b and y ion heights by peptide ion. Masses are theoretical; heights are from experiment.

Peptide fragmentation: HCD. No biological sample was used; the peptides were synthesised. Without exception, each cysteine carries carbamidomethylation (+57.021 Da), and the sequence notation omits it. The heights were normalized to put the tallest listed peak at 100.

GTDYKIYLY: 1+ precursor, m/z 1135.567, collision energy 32
> m/z: 159.0764 Int.: 2 = b2
> m/z: 274.1034 Int.: 49 = b3
> m/z: 295.1652 Int.: 3 = y2
> m/z: 437.1667 Int.: 41 = b4
> m/z: 565.2617 Int.: 22 = b5
> m/z: 678.3457 Int.: 100 = b6
> m/z: 699.4076 Int.: 7 = y5
> m/z: 841.4091 Int.: 50 = b7
> m/z: 862.4709 Int.: 2 = y6
> m/z: 954.4931 Int.: 19 = b8

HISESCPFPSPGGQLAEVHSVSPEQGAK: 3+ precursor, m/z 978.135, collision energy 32
> m/z: 147.1128 Int.: 36 = y1
> m/z: 251.1503 Int.: 100 = b2
> m/z: 275.1714 Int.: 21 = y3
> m/z: 338.1823 Int.: 14 = b3
> m/z: 403.2299 Int.: 25 = y4
> m/z: 520.2620 Int.: 29 = y10^2+
> m/z: 554.2569 Int.: 21 = b5
> m/z: 629.3253 Int.: 64 = y6
> m/z: 714.2875 Int.: 86 = b6
> m/z: 716.3574 Int.: 54 = y7
> m/z: 726.3781 Int.: 11 = y14^2+
> m/z: 797.8696 Int.: 14 = b15^2+
> m/z: 815.4258 Int.: 32 = y8
> m/z: 895.9552 Int.: 57 = y18^2+
> m/z: 902.4578 Int.: 79 = y9
> m/z: 958.4088 Int.: 89 = b8
> m/z: 987.9976 Int.: 71 = y20^2+
> m/z: 1039.5167 Int.: 75 = y10
> m/z: 1110.0582 Int.: 32 = y22^2+
> m/z: 1138.5851 Int.: 29 = y11
> m/z: 1142.4935 Int.: 43 = b10
> m/z: 1265.5870 Int.: 11 = b24^2+
> m/z: 1267.6277 Int.: 29 = y12
> m/z: 1338.6648 Int.: 29 = y13
> m/z: 1341.6268 Int.: 25 = y26^2+
> m/z: 1353.5892 Int.: 14 = b13
> m/z: 1790.9032 Int.: 11 = y18

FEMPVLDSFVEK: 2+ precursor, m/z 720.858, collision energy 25
> m/z: 147.1128 Int.: 4 = y1
> m/z: 277.1183 Int.: 96 = b2
> m/z: 408.1588 Int.: 17 = b3
> m/z: 505.2115 Int.: 2 = b4
> m/z: 517.2819 Int.: 47 = y9^2+
> m/z: 582.8021 Int.: 59 = y10^2+
> m/z: 604.2800 Int.: 2 = b5
> m/z: 609.3243 Int.: 4 = y5
> m/z: 717.3640 Int.: 1 = b6
> m/z: 724.3512 Int.: 9 = y6
> m/z: 837.4352 Int.: 13 = y7
> m/z: 936.5037 Int.: 7 = y8
> m/z: 1033.5564 Int.: 100 = y9
> m/z: 1164.5969 Int.: 22 = y10
> m/z: 1293.6395 Int.: 2 = y11

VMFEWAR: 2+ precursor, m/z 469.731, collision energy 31
> m/z: 175.1190 Int.: 6 = y1
> m/z: 231.1162 Int.: 12 = b2
> m/z: 246.1561 Int.: 2 = y2
> m/z: 354.6768 Int.: 1 = y5^2+
> m/z: 432.2354 Int.: 18 = y3
> m/z: 561.2780 Int.: 19 = y4
> m/z: 708.3464 Int.: 100 = y5
> m/z: 839.3868 Int.: 27 = y6

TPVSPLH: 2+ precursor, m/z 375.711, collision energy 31
> m/z: 156.0768 Int.: 100 = y1
> m/z: 199.1077 Int.: 13 = b2
> m/z: 269.1608 Int.: 12 = y2
> m/z: 298.1761 Int.: 7 = b3
> m/z: 325.1870 Int.: 39 = y6^2+
> m/z: 366.2136 Int.: 44 = y3
> m/z: 385.2082 Int.: 4 = b4
> m/z: 453.2456 Int.: 57 = y4
> m/z: 552.3140 Int.: 17 = y5
> m/z: 649.3668 Int.: 7 = y6

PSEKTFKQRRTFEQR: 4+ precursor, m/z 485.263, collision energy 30
> m/z: 303.1775 Int.: 5 = y2
> m/z: 499.6075 Int.: 5 = y11^3+
> m/z: 542.3058 Int.: 10 = y12^3+
> m/z: 585.3201 Int.: 25 = y13^3+
> m/z: 614.3307 Int.: 100 = y14^3+

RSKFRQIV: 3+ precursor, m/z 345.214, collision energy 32
> m/z: 118.0863 Int.: 24 = y1
> m/z: 231.1703 Int.: 2 = y2
> m/z: 244.1404 Int.: 19 = b2
> m/z: 260.1555 Int.: 4 = b4^2+
> m/z: 338.2061 Int.: 74 = b5^2+
> m/z: 372.2354 Int.: 19 = b3
> m/z: 402.2354 Int.: 100 = b6^2+
> m/z: 458.7774 Int.: 7 = b7^2+
> m/z: 515.3300 Int.: 9 = y4
> m/z: 519.3038 Int.: 6 = b4
> m/z: 662.3984 Int.: 8 = y5
> m/z: 675.4049 Int.: 3 = b5

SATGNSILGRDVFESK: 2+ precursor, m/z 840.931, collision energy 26
> m/z: 147.1128 Int.: 15 = y1
> m/z: 234.1448 Int.: 100 = y2
> m/z: 363.1874 Int.: 36 = y3
> m/z: 510.2558 Int.: 38 = y4
> m/z: 609.3243 Int.: 34 = y5
> m/z: 711.3728 Int.: 32 = y13^2+
> m/z: 761.8966 Int.: 60 = y14^2+
> m/z: 767.8784 Int.: 8 = b15^2+
> m/z: 797.4152 Int.: 10 = y15^2+
> m/z: 937.4738 Int.: 48 = y8
> m/z: 1050.5579 Int.: 40 = y9
> m/z: 1072.5382 Int.: 36 = b11
> m/z: 1163.6418 Int.: 9 = y10
> m/z: 1171.6066 Int.: 33 = b12
> m/z: 1250.6740 Int.: 12 = y11
> m/z: 1318.6750 Int.: 39 = b13
> m/z: 1447.7175 Int.: 56 = b14

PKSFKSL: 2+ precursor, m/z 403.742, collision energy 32
> m/z: 132.1019 Int.: 52 = y1
> m/z: 219.1339 Int.: 61 = y2
> m/z: 226.1550 Int.: 65 = b2
> m/z: 294.6788 Int.: 25 = b5^2+
> m/z: 313.1870 Int.: 25 = b3
> m/z: 338.1949 Int.: 28 = b6^2+
> m/z: 347.2289 Int.: 72 = y3
> m/z: 355.2158 Int.: 18 = y6^2+
> m/z: 460.2554 Int.: 12 = b4
> m/z: 494.2973 Int.: 13 = y4
> m/z: 581.3293 Int.: 79 = y5
> m/z: 588.3504 Int.: 24 = b5
> m/z: 675.3824 Int.: 11 = b6
> m/z: 709.4243 Int.: 100 = y6